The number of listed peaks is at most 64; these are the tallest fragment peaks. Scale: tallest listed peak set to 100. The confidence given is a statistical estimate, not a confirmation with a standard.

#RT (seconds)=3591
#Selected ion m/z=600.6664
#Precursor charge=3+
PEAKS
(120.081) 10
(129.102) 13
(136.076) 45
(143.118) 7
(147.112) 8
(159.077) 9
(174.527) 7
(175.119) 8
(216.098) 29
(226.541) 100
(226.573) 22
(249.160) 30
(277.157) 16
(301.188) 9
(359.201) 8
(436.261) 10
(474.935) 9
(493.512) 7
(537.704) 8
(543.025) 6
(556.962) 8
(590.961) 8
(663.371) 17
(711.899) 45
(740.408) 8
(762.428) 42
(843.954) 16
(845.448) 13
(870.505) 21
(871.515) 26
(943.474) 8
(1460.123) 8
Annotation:
- 175.119: y1 +R
- 359.201: y3 +PS
- 943.474: y8
- 663.371: y11++ +LLR
- 711.899: y12++ +P
- 474.935: y12+++
- 762.428: y13++ +T
- 843.954: y14++ +Y
- 277.157: b2 +IY
- 249.160: a2
- 136.076: imm(Y)
Top hit: IYTPLLRPVEMQPSR, probability 99%
Modifications: none | Formula: C81H134N22O22S | From protein: ornithine carbamoyltransferase (FOMPIDRAFT_1024036, S8E9E7) | Measured neutral mass: 1798.977 Da | Residues the ladder does not order: L5-R7, P8-Q12, P13-S14

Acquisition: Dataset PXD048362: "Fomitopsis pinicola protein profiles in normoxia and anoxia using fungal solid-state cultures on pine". Origin (species): Fomitopsis pinicola. Protease used: trypsin. MS used: Orbitrap Exploris 480.